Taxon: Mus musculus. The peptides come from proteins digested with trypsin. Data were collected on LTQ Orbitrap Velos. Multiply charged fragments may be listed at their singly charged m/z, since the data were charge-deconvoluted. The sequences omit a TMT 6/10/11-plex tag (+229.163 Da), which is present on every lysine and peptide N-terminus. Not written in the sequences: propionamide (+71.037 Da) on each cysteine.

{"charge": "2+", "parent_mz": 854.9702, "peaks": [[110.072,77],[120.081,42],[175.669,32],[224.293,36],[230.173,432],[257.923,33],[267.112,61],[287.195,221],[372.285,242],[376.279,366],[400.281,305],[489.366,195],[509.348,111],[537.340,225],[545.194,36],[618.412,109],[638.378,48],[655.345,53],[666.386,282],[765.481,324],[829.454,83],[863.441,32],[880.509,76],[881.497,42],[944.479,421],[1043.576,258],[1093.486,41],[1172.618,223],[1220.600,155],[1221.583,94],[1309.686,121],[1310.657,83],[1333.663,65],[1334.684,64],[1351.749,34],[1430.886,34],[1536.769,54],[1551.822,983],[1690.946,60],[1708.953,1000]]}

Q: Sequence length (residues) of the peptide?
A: 10 residues in total.

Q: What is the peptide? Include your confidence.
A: GIHEYDFEIK, probability 99%

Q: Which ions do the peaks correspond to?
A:
| m/z | ion |
|---|---|
| 1708.953 | precursor |
| 230.173 | tag ion |
| 944.479 | b6 |
| 376.279 | y1 |
| 765.481 | y4 |
| 400.281 | b2 |
| 666.386 | b4 |
| 1043.576 | y6 |
| 372.285 | a2 |
| 537.340 | b3 |
| 1172.618 | y7 |
| 287.195 | b1 |
| 489.366 | y2 |
| 1220.600 | b8 |
| 1309.686 | y8 |
| 509.348 | a3 |
| 618.412 | y3 |
| 829.454 | b5 |
| 110.072 | imm. H |
| 880.509 | y5 |
| 267.112 | int HE |
| 655.345 | y8++ |
| 120.081 | imm. F |